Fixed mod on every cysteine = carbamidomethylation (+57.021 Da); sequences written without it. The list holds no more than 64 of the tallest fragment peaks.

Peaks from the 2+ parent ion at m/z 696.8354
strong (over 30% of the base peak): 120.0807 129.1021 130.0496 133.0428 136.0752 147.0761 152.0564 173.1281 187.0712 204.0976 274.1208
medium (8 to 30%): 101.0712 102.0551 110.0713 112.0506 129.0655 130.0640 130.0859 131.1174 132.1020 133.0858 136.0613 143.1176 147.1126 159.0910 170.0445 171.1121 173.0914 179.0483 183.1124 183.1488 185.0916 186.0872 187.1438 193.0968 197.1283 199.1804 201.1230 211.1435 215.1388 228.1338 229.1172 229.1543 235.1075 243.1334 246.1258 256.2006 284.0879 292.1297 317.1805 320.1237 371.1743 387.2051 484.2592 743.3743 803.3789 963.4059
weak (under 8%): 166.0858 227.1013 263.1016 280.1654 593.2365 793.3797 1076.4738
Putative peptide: LCFGDPLCLIGQ 0.99
Theoretical neutral mass: 1391.6577 Da | Precursor error: -1.1 ppm | Backbone bonds with an ion: 7 of 11 | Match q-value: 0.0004 | Protein's organism: Mus musculus
Interpreted peaks:
101.07 immonium Q
120.08 immonium F
129.07 y1-H2O
130.05 y1-NH3
133.04 immonium C(cam)
147.08 y1
186.09 y2-H2O
187.07 y2-NH3
204.10 y2
246.13 a2
274.12 b2
317.18 y3
320.12 internal-FGD
371.17 internal-PLC
387.21 internal-LCL
484.26 internal-PLCL
593.24 b5
803.38 b7
963.41 b8

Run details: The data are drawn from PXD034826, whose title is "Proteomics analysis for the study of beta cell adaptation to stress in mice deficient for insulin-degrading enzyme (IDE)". Sample source (organism): Mus musculus. Sample details: strain: NOD; material: pancreatic islets. The digestion used trypsin. Data were collected on timsTOF. Processing: isotope clusters collapsed and converted to charge 1; other peaks left as measured.